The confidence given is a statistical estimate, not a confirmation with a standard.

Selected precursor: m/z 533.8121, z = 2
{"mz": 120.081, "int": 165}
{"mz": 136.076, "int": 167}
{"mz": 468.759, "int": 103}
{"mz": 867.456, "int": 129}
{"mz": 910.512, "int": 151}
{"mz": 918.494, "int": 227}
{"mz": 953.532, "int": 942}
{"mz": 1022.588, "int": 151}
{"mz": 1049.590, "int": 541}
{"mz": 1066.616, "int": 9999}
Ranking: {"RVFFRAGTL": "toss-up, 60%"}
Neutral mass: 1065.610 Da
Identified fragments:
120.08,immonium F
910.51,y8
918.49,b8-17
1066.62,precursor

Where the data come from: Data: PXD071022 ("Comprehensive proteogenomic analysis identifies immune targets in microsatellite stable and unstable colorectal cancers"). Organism(s): Homo sapiens. Sample conditions: material: primary tumor tissue (colon); clinical group: colorectal adenocarcinoma; extract: HLA class I peptides (W6/32 immunoprecipitation). Undigested sample; no protease applied. Acquisition was done on Orbitrap Ascend.